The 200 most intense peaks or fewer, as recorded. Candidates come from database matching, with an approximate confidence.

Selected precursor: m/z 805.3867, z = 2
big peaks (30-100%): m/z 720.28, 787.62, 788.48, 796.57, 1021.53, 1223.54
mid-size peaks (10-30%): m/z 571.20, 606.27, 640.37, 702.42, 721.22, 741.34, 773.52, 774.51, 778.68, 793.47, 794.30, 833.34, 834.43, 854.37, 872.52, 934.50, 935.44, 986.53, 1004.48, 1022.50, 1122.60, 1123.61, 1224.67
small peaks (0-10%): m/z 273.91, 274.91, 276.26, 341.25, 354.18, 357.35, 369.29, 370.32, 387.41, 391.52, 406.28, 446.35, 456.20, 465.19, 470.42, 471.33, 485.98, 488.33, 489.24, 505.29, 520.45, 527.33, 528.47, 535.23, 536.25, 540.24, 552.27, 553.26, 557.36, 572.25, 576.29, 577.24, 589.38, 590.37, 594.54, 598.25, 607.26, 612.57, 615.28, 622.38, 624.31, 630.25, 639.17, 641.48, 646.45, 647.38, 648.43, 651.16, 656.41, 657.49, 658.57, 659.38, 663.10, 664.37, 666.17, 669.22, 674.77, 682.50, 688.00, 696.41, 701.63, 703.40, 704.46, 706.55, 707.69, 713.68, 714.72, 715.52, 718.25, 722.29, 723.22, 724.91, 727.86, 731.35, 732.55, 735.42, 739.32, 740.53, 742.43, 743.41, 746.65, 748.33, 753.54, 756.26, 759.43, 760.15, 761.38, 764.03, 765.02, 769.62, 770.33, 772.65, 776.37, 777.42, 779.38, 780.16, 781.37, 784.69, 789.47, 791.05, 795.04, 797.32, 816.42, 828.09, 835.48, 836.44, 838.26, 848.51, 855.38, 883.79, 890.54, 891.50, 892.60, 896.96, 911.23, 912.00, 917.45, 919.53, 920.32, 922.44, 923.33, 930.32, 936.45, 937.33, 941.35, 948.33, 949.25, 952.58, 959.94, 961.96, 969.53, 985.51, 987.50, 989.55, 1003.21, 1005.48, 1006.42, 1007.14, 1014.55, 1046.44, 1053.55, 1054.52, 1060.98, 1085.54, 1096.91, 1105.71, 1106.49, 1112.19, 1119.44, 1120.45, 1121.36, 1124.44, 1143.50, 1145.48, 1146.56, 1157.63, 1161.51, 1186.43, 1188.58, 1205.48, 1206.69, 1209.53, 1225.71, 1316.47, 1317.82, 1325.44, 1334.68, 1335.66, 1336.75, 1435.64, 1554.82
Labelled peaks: 505.29 [y4], 571.20 [b6-H2O], 572.25 [b6-H2O iso1], 606.27 [y5], 607.26 [y5 iso1], 720.28 [y6], 721.22 [y6 iso1], 759.43 [b8-H2O], 777.42 [b8], 796.57 [precursor-H2O²⁺], 816.42 [y7-NH3], 833.34 [y7], 834.43 [y7 iso1], 872.52 [b9-H2O], 917.45 [y8-NH3], 934.50 [y8], 935.44 [y8 iso1], 986.53 [b10-H2O], 1004.48 [b10], 1005.48 [b10 iso1], 1021.53 [y9], 1022.50 [y9 iso1], 1122.60 [y10], 1123.61 [y10 iso1], 1223.54 [y11], 1224.67 [y11 iso1], 1334.68 [b13], 1335.66 [b13 iso1], 1435.64 [b14]
Top hit: DGTITTSTLNTNDTR
Posterior probability: 0.99
Next best: none close
Elemental formula: C63H108N20O29
Theoretical neutral mass: 1608.7591 Da
Precursor error: -0.2 ppm
Backbone bonds with an ion: 10 of 14
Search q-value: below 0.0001

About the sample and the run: The study covers Bathymodiolus thermophilus and Bathymodiolus azoricus. Recorded for this sample: material: gill tissue. The proteins were cleaved with trypsin. MS2 resolution: low (0.5 m/z tolerance).